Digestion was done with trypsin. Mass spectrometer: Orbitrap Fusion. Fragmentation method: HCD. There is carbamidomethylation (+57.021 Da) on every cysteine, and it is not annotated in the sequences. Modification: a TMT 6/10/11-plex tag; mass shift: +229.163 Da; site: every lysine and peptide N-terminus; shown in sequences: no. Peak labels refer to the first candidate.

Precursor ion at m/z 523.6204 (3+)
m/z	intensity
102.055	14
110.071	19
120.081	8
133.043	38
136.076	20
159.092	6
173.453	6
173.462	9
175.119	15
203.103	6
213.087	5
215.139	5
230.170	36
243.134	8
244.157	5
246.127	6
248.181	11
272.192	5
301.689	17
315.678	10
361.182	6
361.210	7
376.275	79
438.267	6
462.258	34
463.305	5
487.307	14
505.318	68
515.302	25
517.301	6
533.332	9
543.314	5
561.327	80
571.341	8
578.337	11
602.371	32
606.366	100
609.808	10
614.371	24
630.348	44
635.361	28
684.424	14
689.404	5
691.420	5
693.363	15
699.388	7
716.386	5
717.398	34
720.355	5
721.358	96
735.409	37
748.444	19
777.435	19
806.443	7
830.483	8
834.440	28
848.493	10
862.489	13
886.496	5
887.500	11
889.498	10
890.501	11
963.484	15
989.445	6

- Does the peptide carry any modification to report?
  Negative.

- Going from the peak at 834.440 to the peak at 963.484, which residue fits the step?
  Difference 129.044, in line with glutamate (E) (residue mass 129.043).

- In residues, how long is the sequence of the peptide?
  A total of 9 residues.

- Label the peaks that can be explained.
  y_3 at 606.366, b_4 at 721.358, b_3 at 561.327, y_1 at 376.275, y_2 at 505.318, immonium C(cam) at 133.043, y_4 at 735.409, intact tag at 230.170, y_4-H2O at 717.398, b_2 at 462.258, b_5 at 834.440, a_4 at 693.363, b_6 at 963.484, immonium E at 102.055, y_2-H2O at 487.307, y_5 at 848.493, a_3 at 533.332, internal LE at 243.134, y_5-H2O at 830.483, b_1 at 361.210, a_5 at 806.443, b_3-H2O at 543.314, y_2-H2O²⁺ at 244.157, internal LE-CO at 215.139

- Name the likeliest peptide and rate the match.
  MTVCLETEK (prob. 0.99)

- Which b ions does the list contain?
  b1, b2, b3, b4, b5 and b6.